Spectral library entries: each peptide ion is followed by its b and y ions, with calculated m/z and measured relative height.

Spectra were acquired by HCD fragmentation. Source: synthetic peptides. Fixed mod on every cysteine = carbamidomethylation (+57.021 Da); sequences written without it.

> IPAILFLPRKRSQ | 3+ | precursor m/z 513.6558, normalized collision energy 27
211.144 [13%] [b2] 282.181 [17%] [b3] 516.309 [22%] [y8 2+]
572.851 [43%] [y9 2+] 629.393 [61%] [y10 2+] 664.912 [100%] [y11 2+]
713.438 [78%] [y12 2+]

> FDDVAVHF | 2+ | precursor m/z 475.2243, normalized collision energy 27
166.086 [4%] [y1] 263.103 [55%] [b2] 303.145 [100%] [y2]
378.130 [48%] [b3] 392.685 [3%] [b7 2+] 402.214 [19%] [y3]
473.251 [52%] [y4] 477.198 [3%] [b4] 548.235 [4%] [b5]
572.319 [31%] [y5] 647.304 [2%] [b6] 687.346 [100%] [y6]
784.362 [9%] [b7] 802.373 [87%] [y7]

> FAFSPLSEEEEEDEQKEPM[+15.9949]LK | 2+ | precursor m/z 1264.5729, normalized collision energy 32
147.113 [5%] [y1] 219.113 [38%] [b2] 260.197 [6%] [y2]
366.181 [25%] [b3] 407.232 [6%] [y3] 453.213 [21%] [b4]
504.285 [100%] [y4] 550.266 [10%] [b5] 633.328 [18%] [y5]
663.350 [11%] [b6] 750.382 [4%] [b7] 761.423 [14%] [y6]
879.425 [4%] [b8] 889.481 [8%] [y7] 889.885 [2%] [y14 2+]
933.401 [9%] [y15 2+] 989.944 [2%] [y16 2+] 1008.467 [3%] [b9]
1018.524 [13%] [y8] 1038.470 [45%] [y17 2+] 1081.986 [14%] [y18 2+]
1133.551 [12%] [y9] 1137.510 [5%] [b10] 1155.520 [7%] [y19 2+]
1191.039 [2%] [y20 2+] 1191.520 [2%] [b20 2+] 1262.593 [10%] [y10]
1266.552 [2%] [b11] 1391.636 [8%] [y11] 1510.622 [2%] [b13]
1520.678 [8%] [y12] 1649.721 [10%] [y13] 1778.764 [6%] [y14]
1978.880 [3%] [y16]

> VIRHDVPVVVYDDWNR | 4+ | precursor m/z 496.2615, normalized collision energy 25
175.119 [2%] [y1] 238.124 [2%] [y3 2+] 289.162 [8%] [y2]
295.638 [3%] [y4 2+] 311.177 [2%] [b5 2+] 353.151 [3%] [y5 2+]
360.711 [5%] [b6 2+] 409.238 [11%] [b7 2+] 434.683 [13%] [y6 2+]
458.772 [57%] [b8 2+] 475.241 [16%] [y3] 484.217 [2%] [y7 2+]
508.306 [100%] [b9 2+] 557.840 [38%] [b10 2+] 590.268 [19%] [y4]
621.347 [2%] [b5] 639.372 [1%] [b11 2+] 696.885 [2%] [b12 2+]
705.295 [26%] [y5] 720.415 [10%] [b6] 754.399 [2%] [b13 2+]
868.358 [15%] [y6] 916.536 [3%] [b8] 967.427 [1%] [y7]
1015.605 [3%] [b9]

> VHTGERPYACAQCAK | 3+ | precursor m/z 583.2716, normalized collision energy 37
147.113 [25%] [y1] 218.150 [20%] [y2] 237.135 [92%] [b2]
338.182 [6%] [b3] 378.181 [25%] [y3] 506.239 [6%] [y4]
577.276 [17%] [y5] 586.269 [5%] [b10 2+] 612.784 [11%] [y10 2+]
621.788 [6%] [b11 2+] 677.306 [5%] [y11 2+] 705.816 [35%] [y12 2+]
737.307 [8%] [y6] 756.340 [100%] [y13 2+] 808.344 [7%] [y7]
824.870 [5%] [y14 2+] 971.407 [2%] [y8] 1068.460 [12%] [y9]

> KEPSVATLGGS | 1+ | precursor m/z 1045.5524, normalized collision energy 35
220.093 [3%] [y3] 258.145 [50%] [b2] 333.177 [8%] [y4]
355.198 [100%] [b3] 434.225 [11%] [y5] 442.230 [8%] [b4]
505.262 [11%] [y6] 541.298 [40%] [b5] 604.330 [3%] [y7]
612.335 [29%] [b6] 691.362 [2%] [y8] 713.383 [34%] [b7]
788.415 [53%] [y9] 826.467 [29%] [b8] 883.488 [10%] [b9]

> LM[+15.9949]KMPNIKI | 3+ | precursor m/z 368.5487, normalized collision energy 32
132.102 [20%] [y1] 195.114 [6%] [b3 2+] 260.197 [100%] [y2]
261.127 [36%] [b2] 292.692 [7%] [y5 2+] 373.281 [19%] [y3]
389.222 [22%] [b3] 422.260 [11%] [y7 2+] 487.324 [14%] [y4]
495.777 [16%] [y8 2+] 520.262 [22%] [b4] 584.377 [80%] [y5]
715.417 [36%] [y6] 731.358 [28%] [b6] 843.512 [7%] [y7]

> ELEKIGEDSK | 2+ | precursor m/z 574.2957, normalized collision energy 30
147.113 [17%] [y1] 234.145 [100%] [y2] 243.134 [20%] [b2]
349.172 [12%] [y3] 372.177 [9%] [b3] 388.711 [8%] [y7 2+]
453.232 [11%] [y8 2+] 478.214 [4%] [y4] 500.271 [5%] [b4]
509.774 [13%] [y9 2+] 535.236 [63%] [y5] 613.356 [14%] [b5]
648.320 [54%] [y6] 670.377 [2%] [b6] 776.415 [33%] [y7]
799.420 [3%] [b7] 905.457 [35%] [y8] 914.447 [25%] [b8]
1001.479 [4%] [b9] 1018.542 [2%] [y9]

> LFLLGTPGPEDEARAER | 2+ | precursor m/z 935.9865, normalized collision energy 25
175.119 [75%] [y1] 261.160 [39%] [b2] 304.162 [5%] [y2]
374.244 [38%] [b3] 375.199 [14%] [y3] 487.328 [6%] [b4]
544.349 [4%] [b5] 602.337 [26%] [y5] 613.792 [89%] [y11 2+]
645.397 [23%] [b6] 664.315 [19%] [y12 2+] 692.826 [14%] [y13 2+]
731.379 [100%] [y6] 749.368 [20%] [y14 2+] 799.471 [5%] [b8]
805.910 [25%] [y15 2+] 846.406 [24%] [y7] 879.444 [7%] [y16 2+]
1025.567 [6%] [b10] 1072.502 [6%] [y9] 1129.523 [7%] [y10]
1140.594 [28%] [b11] 1226.576 [45%] [y11] 1269.636 [5%] [b12]
1327.624 [3%] [y12] 1384.645 [10%] [y13] 1496.774 [5%] [b14]
1696.854 [26%] [b16]